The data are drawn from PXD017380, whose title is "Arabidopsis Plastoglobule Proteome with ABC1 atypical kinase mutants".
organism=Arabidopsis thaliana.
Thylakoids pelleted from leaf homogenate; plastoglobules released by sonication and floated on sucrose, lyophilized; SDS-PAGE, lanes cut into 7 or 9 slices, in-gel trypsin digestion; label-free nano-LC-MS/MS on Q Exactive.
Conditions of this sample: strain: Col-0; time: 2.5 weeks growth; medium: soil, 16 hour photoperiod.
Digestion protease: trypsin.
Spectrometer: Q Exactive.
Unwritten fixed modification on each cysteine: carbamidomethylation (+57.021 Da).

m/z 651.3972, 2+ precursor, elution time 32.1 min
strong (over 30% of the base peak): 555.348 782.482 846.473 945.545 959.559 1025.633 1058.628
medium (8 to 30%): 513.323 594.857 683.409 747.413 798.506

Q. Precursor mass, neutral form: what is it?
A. The m/z less the proton mass (1.00728), all multiplied by 2, is 1300.780 Da.

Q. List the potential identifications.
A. LYGGIKDVLVPK
Confidence: very high

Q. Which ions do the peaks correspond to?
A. b10 1058.628, b9 959.559, b8 846.473, y10 1025.633, y11²⁺ 594.857, y10²⁺ 513.323, b7 747.413, y7 798.506

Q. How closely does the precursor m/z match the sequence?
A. Calculated m/z 651.3950 implies an error of +3.4 ppm.

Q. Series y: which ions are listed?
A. y7, y10 and y11.